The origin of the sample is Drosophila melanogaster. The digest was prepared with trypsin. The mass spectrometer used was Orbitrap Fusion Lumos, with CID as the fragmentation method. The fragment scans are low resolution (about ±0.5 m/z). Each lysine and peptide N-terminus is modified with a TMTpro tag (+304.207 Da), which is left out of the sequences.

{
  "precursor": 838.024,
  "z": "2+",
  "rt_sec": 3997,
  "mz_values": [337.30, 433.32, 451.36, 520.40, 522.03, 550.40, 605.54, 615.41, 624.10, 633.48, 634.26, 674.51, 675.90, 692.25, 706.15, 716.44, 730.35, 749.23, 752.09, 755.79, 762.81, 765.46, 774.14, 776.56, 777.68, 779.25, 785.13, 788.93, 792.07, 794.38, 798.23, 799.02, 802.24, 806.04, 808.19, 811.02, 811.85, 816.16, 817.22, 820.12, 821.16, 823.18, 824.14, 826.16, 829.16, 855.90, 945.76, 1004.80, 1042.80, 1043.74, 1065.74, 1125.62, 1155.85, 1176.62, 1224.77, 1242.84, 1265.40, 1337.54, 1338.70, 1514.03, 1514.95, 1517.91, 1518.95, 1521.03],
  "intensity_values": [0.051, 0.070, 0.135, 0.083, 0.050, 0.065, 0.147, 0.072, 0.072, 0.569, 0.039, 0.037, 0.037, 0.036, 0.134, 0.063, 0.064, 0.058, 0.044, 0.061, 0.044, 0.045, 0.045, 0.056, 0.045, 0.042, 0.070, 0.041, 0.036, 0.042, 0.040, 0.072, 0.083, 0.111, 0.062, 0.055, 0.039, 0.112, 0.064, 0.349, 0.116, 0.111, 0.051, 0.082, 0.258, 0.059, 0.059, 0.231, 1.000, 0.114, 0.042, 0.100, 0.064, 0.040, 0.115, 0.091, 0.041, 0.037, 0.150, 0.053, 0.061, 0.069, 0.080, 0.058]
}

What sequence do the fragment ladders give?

The precursor appears at m/z 838.024 with charge 2+; its neutral mass is 1674.033 Da.

Starting from water plus a proton (19.018), the y series reads from the C-terminus:
y1 451.36: +432.34 = K(+304.21)
y2 550.40: +99.04 = V
y(n) 945.76: +395.36 = an unread stretch
y(n) 1042.80: +97.04 = P
y(n) 1155.85: +113.05 = L/I
y(n) 1242.84: +86.99 = S
Delta mass, final y ion to intact peptide (MH+): 432.20 = Q with the terminal +304.21

The b-ion series, read from the N-terminus, with a start of 1.007 (one proton):
b2 520.40: +519.39 = a gap consistent with N + T, or Q + S, after taking off the terminal +304.21
b3 633.48: +113.08 = L/I
b4 730.35: +96.87 = P
b(n) 1125.62: +395.27 = an unread stretch
b(n) 1224.77: +99.15 = V
End of the b ladder to MH+ - H2O: 432.26 = K(+304.21)

From these steps alone: QSLP[395.27]VK. I and L are not distinguished.

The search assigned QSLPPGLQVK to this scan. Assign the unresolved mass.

395.27: PGLQ, 395.217 by calculation
Calculated mass 1674.033 Da; observed 1674.033 Da.

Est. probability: 98%
Fragment ions: 451.36 (y(1)), 550.40 (y(2)), 945.76 (y(6)), 1042.80 (y(7)), 522.03 (y(7)++), 1155.85 (y(8)), 1242.84 (y(9)), 520.40 (b(2)), 633.48 (b(3)), 730.35 (b(4)), 1125.62 (b(8)), 1224.77 (b(9)), 615.41 (b(3)-H2O), 605.54 (a(3)), 829.16 (p-H2O++), 1043.74 (y(7) iso1)